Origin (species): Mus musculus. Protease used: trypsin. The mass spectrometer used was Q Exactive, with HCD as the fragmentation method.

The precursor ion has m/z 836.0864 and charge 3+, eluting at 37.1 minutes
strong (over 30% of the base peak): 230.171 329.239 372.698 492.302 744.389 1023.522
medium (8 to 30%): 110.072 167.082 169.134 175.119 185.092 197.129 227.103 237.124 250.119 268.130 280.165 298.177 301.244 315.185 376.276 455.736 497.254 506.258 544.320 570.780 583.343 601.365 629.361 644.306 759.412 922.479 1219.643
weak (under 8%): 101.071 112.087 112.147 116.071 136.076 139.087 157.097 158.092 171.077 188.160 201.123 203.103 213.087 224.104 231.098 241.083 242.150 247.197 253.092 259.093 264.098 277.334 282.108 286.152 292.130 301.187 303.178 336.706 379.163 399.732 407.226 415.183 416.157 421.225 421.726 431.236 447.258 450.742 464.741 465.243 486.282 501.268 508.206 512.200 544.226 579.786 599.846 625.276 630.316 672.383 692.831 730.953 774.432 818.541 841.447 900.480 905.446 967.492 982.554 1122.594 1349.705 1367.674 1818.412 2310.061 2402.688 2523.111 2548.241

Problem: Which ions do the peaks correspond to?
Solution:
175.119 y1
303.178 y2
431.236 y3
544.320 y4
672.383 y5
759.412 y6
922.479 y7
1023.522 y8
1122.594 y9
1219.643 y10
329.239 b1
492.302 b2
629.361 b3
315.185 b3++
744.389 b4
372.698 b4++
841.447 b5
421.225 b5++
464.741 b6++
579.786 b8++
644.306 b9++
692.831 b10++
158.092 y1-NH3
286.152 y2-NH3
905.446 y7-NH3
455.736 b6-H2O++
506.258 b7-H2O++
570.780 b8-H2O++
301.244 a1
601.365 a3
157.097 int(PS-CO)
167.082 int(PS-H2O)
169.134 int(PV-CO)
185.092 int(PS)
197.129 int(PV)
201.123 int(VT)
203.103 int(TQ(deam)-CO)
213.087 int(DP)
227.103 int(EP)
231.098 int(TQ(deam))
241.083 int(Q(deam)E-H2O)
242.150 int(QL)
253.092 int(HD)
259.093 int(Q(deam)E)
280.165 int(PVT-H2O)
298.177 int(PVT)
379.163 int(YSQ)
415.183 int(PSTQ(deam))
416.157 int(YHD)
544.226 int(PSTQ(deam)E)
101.071 imm(Q)
110.072 imm(H)
112.087 imm(R-NH3)
136.076 imm(Y)
230.171 whole tag

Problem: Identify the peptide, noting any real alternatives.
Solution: (tmt)-VYHDPSTQ(deam)EPVTYSQLQQR
Certainty: very likely